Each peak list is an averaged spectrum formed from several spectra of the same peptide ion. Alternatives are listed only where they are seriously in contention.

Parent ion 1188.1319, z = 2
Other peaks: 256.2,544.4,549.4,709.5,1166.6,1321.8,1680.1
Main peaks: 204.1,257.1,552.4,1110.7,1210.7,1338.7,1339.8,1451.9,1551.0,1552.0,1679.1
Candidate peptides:
* NVQVQQQVIEVNTYIASTVNK, highly likely
Monoisotopic mass: 2374.2492 Da; Order not fixed by the main ion series: N1-Q6, N12-K21
Assignments:
- b5-NH3, 552.4
- y10, 1110.7
- b10, 1166.6
- y12-NH3, 1321.8
- y12, 1338.7
- y12 13C, 1339.8
- y13, 1451.9
- y14, 1551.0
- y14 13C, 1552.0
- y15, 1679.1
- y15 13C, 1680.1

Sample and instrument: Sample: Zea mays. The technique used to fragment the peptides was HCD. Low-resolution MS/MS; allow 0.5 m/z on fragment masses.